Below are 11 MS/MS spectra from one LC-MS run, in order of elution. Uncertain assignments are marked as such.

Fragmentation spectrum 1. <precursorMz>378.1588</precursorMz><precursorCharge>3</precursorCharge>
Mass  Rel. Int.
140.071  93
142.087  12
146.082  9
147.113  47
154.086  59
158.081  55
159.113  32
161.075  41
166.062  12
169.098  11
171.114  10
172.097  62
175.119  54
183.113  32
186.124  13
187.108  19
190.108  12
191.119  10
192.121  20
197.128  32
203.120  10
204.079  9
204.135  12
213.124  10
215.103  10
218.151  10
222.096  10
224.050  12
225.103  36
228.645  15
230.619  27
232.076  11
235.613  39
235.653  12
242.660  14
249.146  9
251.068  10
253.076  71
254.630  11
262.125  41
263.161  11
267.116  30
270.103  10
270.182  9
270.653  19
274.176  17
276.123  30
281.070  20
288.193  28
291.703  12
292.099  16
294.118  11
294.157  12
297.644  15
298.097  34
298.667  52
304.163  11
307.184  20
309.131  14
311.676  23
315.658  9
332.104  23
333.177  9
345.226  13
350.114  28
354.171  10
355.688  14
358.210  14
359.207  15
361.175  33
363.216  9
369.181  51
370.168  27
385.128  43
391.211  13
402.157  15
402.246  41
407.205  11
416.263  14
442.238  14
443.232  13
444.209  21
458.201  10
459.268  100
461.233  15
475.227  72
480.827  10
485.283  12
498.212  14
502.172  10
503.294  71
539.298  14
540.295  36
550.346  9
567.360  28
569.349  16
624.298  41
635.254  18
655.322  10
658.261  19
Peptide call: SHC[+57.0215]IC[+57.0215]GNER, 80%
Marked peaks: 175.119 = y1, 304.163 = y2, 475.227 = y4, 635.254 = y5, 225.103 = b2, 385.128 = b3, 498.212 = b4, 458.201 = y4-17, 309.131 = y5-18(2+)

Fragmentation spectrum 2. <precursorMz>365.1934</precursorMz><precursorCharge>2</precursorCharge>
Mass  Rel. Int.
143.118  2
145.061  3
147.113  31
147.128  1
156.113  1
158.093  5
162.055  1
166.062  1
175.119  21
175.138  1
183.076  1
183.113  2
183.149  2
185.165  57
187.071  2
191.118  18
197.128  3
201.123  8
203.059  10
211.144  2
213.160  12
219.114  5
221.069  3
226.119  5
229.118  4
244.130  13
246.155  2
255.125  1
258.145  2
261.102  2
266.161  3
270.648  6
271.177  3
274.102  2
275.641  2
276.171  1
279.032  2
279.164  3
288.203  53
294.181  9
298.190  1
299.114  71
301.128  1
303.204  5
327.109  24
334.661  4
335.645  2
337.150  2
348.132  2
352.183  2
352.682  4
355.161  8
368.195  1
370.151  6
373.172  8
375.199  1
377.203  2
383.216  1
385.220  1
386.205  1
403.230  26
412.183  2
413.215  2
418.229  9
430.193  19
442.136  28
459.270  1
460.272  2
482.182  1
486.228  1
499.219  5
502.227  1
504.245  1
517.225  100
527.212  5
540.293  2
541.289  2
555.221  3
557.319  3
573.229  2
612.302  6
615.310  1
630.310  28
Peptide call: VLSGED[-18.0106]K, 90%
Explained intensity: 45% | Bonds covered: 6 of 6
Marked peaks: 147.113 = y1, 244.130 = y2, 373.172 = y3, 430.193 = y4, 517.225 = y5, 630.310 = y6, 213.160 = b2, 226.119 = y2-18, 355.161 = y3-18, 412.183 = y4-18, 499.219 = y5-18, 612.302 = y6-18, 185.165 = a2, 145.061 = int. SG, 183.113 = int. LS-18, 187.071 = int. GE, 201.123 = int. LS, 258.145 = int. LSG, 274.102 = int. SGE

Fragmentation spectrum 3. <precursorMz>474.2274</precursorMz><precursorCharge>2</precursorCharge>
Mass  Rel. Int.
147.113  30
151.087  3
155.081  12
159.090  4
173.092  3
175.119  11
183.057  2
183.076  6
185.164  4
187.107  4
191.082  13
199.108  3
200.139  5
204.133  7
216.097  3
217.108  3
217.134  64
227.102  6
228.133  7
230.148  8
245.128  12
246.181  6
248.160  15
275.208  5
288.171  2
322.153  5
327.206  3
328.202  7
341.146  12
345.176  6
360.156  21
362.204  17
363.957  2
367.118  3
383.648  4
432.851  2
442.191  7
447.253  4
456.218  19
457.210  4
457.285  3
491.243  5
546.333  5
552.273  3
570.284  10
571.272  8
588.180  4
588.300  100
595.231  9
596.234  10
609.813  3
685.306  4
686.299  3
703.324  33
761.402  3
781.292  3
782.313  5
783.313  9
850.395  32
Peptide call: PFDPENTK, 99%
Explained intensity: 66% | Bonds covered: 7 of 7 | Organism: Mus musculus
Marked peaks: 147.113 = y1, 248.160 = y2, 362.204 = y3, 491.243 = y4, 588.300 = y5, 703.324 = y6, 850.395 = y7, 245.128 = b2, 360.156 = b3, 457.210 = b4, 230.148 = y2-18, 345.176 = y3-17, 570.284 = y5-18, 571.272 = y5-17, 686.299 = y6-17, 217.134 = a2, 199.108 = int. PE-28, 216.097 = int. NT, 227.102 = int. PE, 341.146 = int. PEN, 442.191 = int. PENT

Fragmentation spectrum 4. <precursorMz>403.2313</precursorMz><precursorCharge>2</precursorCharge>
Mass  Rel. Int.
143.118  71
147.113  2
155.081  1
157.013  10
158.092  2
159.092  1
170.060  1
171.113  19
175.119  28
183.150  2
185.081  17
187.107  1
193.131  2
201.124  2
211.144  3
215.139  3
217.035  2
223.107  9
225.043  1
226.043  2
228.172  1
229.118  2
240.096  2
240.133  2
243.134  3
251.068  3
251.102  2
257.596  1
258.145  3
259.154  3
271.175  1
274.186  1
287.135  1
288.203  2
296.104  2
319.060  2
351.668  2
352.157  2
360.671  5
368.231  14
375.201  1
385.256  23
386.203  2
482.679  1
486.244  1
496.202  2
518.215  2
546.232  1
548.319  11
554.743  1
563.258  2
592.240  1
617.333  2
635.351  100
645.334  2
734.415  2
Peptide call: AVSYPLR, 99%
Explained intensity: 76% | Bonds covered: 6 of 6 | Organism: Mus musculus
Marked peaks: 175.119 = y1, 288.203 = y2, 385.256 = y3, 548.319 = y4, 635.351 = y5, 734.415 = y6, 171.113 = b2, 258.145 = b3, 158.092 = y1-17, 271.175 = y2-17, 368.231 = y3-17, 240.133 = b3-18, 143.118 = a2, 183.150 = int. PL-28, 187.107 = int. VS, 211.144 = int. PL, 223.107 = int. SY-28, 251.102 = int. SY

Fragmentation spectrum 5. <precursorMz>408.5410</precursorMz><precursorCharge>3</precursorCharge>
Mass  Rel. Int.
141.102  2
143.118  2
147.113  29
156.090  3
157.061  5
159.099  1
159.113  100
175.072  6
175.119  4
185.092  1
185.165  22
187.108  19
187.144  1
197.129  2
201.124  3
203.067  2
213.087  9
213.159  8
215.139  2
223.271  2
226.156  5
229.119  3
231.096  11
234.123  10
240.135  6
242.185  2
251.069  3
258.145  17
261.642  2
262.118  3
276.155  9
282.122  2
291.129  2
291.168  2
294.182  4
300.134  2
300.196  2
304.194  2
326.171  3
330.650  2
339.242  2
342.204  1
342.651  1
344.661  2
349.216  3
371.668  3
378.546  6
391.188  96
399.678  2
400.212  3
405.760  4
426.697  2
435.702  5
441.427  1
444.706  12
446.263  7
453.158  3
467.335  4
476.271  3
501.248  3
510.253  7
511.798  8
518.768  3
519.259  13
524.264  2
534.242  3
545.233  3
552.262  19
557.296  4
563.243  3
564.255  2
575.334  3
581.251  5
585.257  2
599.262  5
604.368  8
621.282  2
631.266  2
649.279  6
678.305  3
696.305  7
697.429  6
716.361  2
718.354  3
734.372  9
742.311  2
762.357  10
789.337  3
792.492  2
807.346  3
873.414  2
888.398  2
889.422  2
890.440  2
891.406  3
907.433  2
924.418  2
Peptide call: SVIVEPEGIEK + an aluminium ion in place of three protons (+23.958 Da) (site open), 90%
Organism: Mus musculus
Marked peaks: 147.113 = y1, 276.155 = y2, 446.263 = y4, 599.262 = y5, 300.134 = y5(2+), 924.418 = y8, 519.259 = y9(2+), 187.108 = b2, 300.196 = b3, 258.145 = y2-18, 581.251 = y5-18, 291.129 = y5-18(2+), 678.305 = y6-18, 807.346 = y7-18, 510.253 = y9-18(2+), 159.113 = a2, 326.171 = int. VEP, 342.204 = int. IVE, 453.158 = int. E[+23.9581]GIE

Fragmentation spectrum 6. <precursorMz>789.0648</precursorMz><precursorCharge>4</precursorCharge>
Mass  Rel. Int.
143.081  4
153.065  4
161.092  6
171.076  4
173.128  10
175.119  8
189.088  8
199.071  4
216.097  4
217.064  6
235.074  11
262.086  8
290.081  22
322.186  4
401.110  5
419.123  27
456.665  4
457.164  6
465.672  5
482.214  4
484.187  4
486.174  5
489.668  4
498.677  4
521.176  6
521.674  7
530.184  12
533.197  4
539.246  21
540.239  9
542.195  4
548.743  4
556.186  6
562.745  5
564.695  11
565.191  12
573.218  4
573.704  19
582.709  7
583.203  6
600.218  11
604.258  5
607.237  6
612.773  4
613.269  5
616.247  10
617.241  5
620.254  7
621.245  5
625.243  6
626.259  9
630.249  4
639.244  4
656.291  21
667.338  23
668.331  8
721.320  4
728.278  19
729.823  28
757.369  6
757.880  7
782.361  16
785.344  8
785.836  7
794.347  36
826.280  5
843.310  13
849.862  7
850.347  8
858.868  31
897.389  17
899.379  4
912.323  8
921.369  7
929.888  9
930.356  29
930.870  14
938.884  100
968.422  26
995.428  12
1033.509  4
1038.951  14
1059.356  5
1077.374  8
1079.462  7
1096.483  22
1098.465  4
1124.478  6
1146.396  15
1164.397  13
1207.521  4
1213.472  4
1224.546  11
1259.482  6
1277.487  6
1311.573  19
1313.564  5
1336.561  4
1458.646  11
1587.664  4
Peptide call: STC[+57.0215]HNQN[+0.9840]SM[+15.9949]SIC[+57.0215]EEFSQQADDKGC[+57.0215]FR, 98%
Explained intensity: 80% | Bonds covered: 23 of 25 | Organism: Mus musculus
Marked peaks: 175.119 = y1, 322.186 = y2, 482.214 = y3, 539.246 = y4, 667.338 = y5, 782.361 = y6, 897.389 = y7, 968.422 = y8, 1096.483 = y9, 548.743 = y9(2+), 1224.546 = y10, 612.773 = y10(2+), 1311.573 = y11, 656.291 = y11(2+), 1458.646 = y12, 729.823 = y12(2+), 1587.664 = y13, 794.347 = y13(2+), 858.868 = y14(2+), 938.884 = y15(2+), 626.259 = y15(3+), 995.428 = y16(2+), 1038.951 = y17(2+), 1213.472 = y20(2+), 189.088 = b2, 486.174 = b4, 600.218 = b5, 728.278 = b6, 843.310 = b7, 465.672 = b8(2+), 1077.374 = b9, 1164.397 = b10, 582.709 = b10(2+), 1277.487 = b11, 639.244 = b11(2+), 1079.462 = y9-17, 540.239 = y9-17(2+), 1207.521 = y10-17, 604.258 = y10-17(2+), 721.320 = y12-17(2+), 785.344 = y13-18(2+), 785.836 = y13-17(2+), 849.862 = y14-18(2+), 850.347 = y14-17(2+), 929.888 = y15-18(2+), 930.356 = y15-17(2+), 171.076 = b2-18, 583.203 = b5-17, 826.280 = b7-17, 912.323 = b8-18, 456.665 = b8-18(2+), 457.164 = b8-17(2+), 1059.356 = b9-18, 530.184 = b9-18(2+), 1146.396 = b10-18, 573.704 = b10-18(2+), 1259.482 = b11-18, 630.249 = b11-18(2+), 161.092 = a2, 216.097 = int. SQ, 217.064 = int. SM[+15.9949]-18, 235.074 = int. SM[+15.9949], 262.086 = int. TC[+57.0215], 290.081 = int. C[+57.0215]E, 401.110 = int. C[+57.0215]EE-18, 419.123 = int. C[+57.0215]EE

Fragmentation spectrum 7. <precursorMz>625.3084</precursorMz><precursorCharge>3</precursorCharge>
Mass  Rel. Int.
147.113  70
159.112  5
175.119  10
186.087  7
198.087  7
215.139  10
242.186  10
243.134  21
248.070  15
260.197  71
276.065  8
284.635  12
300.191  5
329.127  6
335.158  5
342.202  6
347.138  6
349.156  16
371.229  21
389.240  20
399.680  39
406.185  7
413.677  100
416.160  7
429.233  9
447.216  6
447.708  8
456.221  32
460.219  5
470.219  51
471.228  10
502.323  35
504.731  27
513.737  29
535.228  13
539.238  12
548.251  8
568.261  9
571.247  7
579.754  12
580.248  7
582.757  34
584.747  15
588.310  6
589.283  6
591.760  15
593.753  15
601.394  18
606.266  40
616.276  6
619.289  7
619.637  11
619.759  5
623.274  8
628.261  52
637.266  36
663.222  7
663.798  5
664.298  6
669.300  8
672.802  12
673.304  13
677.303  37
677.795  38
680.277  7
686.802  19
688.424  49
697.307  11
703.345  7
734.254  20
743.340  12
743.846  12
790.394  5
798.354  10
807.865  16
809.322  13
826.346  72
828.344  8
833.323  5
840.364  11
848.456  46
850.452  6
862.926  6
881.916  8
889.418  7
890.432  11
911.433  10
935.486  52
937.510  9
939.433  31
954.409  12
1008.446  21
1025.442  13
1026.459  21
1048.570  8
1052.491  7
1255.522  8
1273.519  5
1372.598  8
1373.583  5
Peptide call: unknown

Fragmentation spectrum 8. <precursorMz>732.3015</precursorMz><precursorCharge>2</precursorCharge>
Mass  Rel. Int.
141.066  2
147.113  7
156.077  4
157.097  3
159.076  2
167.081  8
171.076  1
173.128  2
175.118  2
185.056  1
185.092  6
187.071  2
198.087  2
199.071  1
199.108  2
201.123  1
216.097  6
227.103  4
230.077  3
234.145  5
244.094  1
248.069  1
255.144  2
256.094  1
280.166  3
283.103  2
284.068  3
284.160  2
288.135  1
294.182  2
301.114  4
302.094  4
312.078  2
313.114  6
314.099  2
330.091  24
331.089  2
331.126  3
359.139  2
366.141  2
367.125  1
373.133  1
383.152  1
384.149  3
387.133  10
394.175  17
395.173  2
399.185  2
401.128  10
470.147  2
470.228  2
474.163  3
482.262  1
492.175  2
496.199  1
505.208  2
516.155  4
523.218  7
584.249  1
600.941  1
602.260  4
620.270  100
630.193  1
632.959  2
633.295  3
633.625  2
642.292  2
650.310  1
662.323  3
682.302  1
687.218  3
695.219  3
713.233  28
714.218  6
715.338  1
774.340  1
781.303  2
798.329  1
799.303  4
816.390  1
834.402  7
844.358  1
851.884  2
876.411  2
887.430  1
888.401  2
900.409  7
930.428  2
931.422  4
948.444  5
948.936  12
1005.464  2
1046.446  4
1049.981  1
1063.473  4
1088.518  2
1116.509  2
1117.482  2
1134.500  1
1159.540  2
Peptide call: C[+39.9949]WADNTLPEC[+57.0215]SK, 75%
Marked peaks: 147.113 = y1, 234.145 = y2, 394.175 = y3, 523.218 = y4, 620.270 = y5, 834.402 = y7, 948.444 = y8, 1063.473 = y9, 1134.500 = y10, 330.091 = b2, 401.128 = b3, 516.155 = b4, 630.193 = b5, 505.208 = y4-18, 602.260 = y5-18, 715.338 = y6-18, 816.390 = y7-18, 930.428 = y8-18, 931.422 = y8-17, 1046.446 = y9-17, 1117.482 = y10-17, 312.078 = b2-18, 713.233 = b6-18, 714.218 = b6-17, 302.094 = a2, 373.133 = a3, 159.076 = int. AD-28, 187.071 = int. AD, 198.087 = int. NT-18, 199.108 = int. PE-28, 216.097 = int. NT, 227.103 = int. PE, 230.077 = int. DN, 248.069 = int. C[+57.0215]S, 301.114 = int. ADN, 313.114 = int. DNT-18, 331.126 = int. DNT, 387.133 = int. PEC[+57.0215], 474.163 = int. PEC[+57.0215]S

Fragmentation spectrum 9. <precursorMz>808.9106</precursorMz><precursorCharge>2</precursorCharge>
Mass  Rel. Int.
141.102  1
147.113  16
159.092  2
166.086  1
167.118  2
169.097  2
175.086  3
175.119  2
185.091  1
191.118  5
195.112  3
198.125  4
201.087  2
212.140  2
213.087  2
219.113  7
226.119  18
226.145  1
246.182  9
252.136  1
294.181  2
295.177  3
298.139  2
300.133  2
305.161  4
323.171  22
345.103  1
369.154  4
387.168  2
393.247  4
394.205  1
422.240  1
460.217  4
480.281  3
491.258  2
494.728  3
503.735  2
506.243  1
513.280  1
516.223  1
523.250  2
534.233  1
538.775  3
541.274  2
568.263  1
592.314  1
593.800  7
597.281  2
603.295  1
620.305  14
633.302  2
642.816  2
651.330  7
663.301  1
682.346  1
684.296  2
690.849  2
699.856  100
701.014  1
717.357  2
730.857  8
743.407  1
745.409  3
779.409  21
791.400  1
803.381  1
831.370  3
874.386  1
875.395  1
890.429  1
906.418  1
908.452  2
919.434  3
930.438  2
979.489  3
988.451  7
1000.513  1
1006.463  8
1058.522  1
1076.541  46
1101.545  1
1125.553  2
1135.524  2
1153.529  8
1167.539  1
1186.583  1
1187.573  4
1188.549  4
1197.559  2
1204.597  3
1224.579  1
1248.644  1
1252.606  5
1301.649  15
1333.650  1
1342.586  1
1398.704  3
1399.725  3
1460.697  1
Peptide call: FAPPQPAEPW[+15.9949]SFVK, 70%
Marked peaks: 147.113 = y1, 246.182 = y2, 393.247 = y3, 480.281 = y4, 779.409 = y6, 908.452 = y7, 979.489 = y8, 1076.541 = y9, 538.775 = y9(2+), 1204.597 = y10, 1301.649 = y11, 651.330 = y11(2+), 1398.704 = y12, 699.856 = y12(2+), 219.113 = b2, 541.274 = b5, 1224.579 = b11, 1058.522 = y9-18, 1186.583 = y10-18, 1187.573 = y10-17, 593.800 = y10-18(2+), 642.816 = y11-17(2+), 690.849 = y12-18(2+), 191.118 = a2, 513.280 = a5, 141.102 = int. AP-28, 167.118 = int. PP-28, 169.097 = int. AP, 195.112 = int. PP, 198.125 = int. PQ-28, 201.087 = int. AE, 226.119 = int. PQ, 298.139 = int. PAE, 300.133 = int. PW[+15.9949], 323.171 = int. PPQ, 369.154 = int. PW[+15.9949]S-18, 387.168 = int. PW[+15.9949]S, 491.258 = int. PPQPA, 523.250 = int. PQPAE, 534.233 = int. PW[+15.9949]SF, 620.305 = int. PPQPAE, 633.302 = int. PW[+15.9949]SFV, 684.296 = int. PAEPW[+15.9949]S, 159.092 = imm(W)

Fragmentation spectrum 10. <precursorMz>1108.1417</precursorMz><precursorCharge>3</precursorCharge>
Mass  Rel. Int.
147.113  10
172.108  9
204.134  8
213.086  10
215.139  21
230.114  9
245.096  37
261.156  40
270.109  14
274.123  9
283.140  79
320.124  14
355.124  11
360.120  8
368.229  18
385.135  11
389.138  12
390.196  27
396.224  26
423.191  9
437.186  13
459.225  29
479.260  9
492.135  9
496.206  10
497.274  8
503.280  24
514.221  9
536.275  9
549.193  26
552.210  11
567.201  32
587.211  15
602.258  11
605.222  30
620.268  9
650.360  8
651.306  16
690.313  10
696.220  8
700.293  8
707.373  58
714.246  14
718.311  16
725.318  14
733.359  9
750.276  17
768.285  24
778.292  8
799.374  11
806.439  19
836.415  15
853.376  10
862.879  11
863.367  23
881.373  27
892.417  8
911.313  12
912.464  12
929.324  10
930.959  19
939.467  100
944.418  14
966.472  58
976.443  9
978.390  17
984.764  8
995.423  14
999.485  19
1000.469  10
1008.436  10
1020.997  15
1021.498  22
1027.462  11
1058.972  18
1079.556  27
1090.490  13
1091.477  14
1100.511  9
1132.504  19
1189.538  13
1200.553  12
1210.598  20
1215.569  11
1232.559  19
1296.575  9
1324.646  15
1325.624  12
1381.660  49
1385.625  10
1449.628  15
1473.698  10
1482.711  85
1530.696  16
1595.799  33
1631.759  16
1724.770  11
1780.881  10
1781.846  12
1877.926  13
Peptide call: QADGPDM[+15.9949]QSLFTQYFQSMTDYGKDLM[+31.9898]EK, 20% / QADGPDM[+15.9949]QSLFTQYFQSM[+31.9898]TDYGKDLMEK, 20%
Localization is not certain.
Marked peaks, taking the likeliest candidate: 147.113 = y1, 1449.628 = y12, 725.318 = y12(2+), 1724.770 = y14, 862.879 = y14(2+), 944.418 = y15(2+), 1008.436 = y16(2+), 1058.972 = y17(2+), 1132.504 = y18(2+), 1232.559 = y20(2+), 1296.575 = y21(2+), 355.124 = b4-17, 567.201 = b6-17, 714.246 = b7-17, 929.324 = b9-17, 172.108 = a2

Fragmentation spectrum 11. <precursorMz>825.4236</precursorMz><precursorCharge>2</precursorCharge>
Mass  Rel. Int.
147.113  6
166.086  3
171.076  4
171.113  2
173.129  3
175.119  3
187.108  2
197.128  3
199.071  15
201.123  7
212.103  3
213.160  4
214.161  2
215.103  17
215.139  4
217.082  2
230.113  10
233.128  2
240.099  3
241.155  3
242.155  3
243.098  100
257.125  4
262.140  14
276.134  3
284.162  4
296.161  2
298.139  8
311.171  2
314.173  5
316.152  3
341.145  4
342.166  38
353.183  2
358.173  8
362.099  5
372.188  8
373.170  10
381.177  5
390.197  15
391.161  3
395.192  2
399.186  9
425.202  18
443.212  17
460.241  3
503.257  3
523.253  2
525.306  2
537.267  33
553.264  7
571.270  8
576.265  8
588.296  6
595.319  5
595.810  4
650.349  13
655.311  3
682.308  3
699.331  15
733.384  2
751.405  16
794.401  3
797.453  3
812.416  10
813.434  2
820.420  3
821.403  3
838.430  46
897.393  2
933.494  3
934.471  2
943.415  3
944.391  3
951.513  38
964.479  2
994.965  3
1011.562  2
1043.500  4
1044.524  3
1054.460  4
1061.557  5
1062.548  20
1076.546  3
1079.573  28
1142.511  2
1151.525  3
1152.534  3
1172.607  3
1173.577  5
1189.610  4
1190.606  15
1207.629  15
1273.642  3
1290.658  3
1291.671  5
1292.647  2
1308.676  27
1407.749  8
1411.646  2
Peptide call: [+26.0157]-TDVTQQLSTLFQDK, 85%
Explained intensity: 78% | Bonds covered: 12 of 13 | Organism: Mus musculus
Marked peaks: 147.113 = y1, 262.140 = y2, 390.197 = y3, 537.267 = y4, 650.349 = y5, 751.405 = y6, 838.430 = y7, 951.513 = y8, 1079.573 = y9, 1207.629 = y10, 1308.676 = y11, 1407.749 = y12, 243.098 = b2, 342.166 = b3, 443.212 = b4, 571.270 = b5, 699.331 = b6, 812.416 = b7, 372.188 = y3-18, 373.170 = y3-17, 733.384 = y6-18, 820.420 = y7-18, 821.403 = y7-17, 933.494 = y8-18, 1061.557 = y9-18, 1062.548 = y9-17, 1189.610 = y10-18, 1190.606 = y10-17, 595.319 = y10-18(2+), 595.810 = y10-17(2+), 1290.658 = y11-18, 425.202 = b4-18, 553.264 = b5-18, 682.308 = b6-17, 794.401 = b7-18, 215.103 = a2, 314.173 = a3, 173.129 = int. VT-28, 197.128 = int. TL-18, 201.123 = int. VT, 212.103 = int. TQ-18, 215.139 = int. TL, 230.113 = int. TQ, 257.125 = int. QQ, 276.134 = int. FQ, 298.139 = int. DVT-18, 316.152 = int. DVT, 358.173 = int. TQQ, 391.161 = int. FQD

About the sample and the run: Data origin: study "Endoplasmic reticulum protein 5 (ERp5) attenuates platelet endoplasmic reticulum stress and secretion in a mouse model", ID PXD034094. organism=Mus musculus. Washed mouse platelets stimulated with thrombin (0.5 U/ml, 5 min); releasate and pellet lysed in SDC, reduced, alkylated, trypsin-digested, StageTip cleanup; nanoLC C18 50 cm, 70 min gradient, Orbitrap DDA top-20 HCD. Sample conditions: genotype: wild type; material: platelet releasate; treatment: thrombin 0.5 U/ml; time: 5 min; sex: male. Peptides were produced with trypsin as the protease. Spectra were recorded on Q Exactive HF using HCD fragmentation.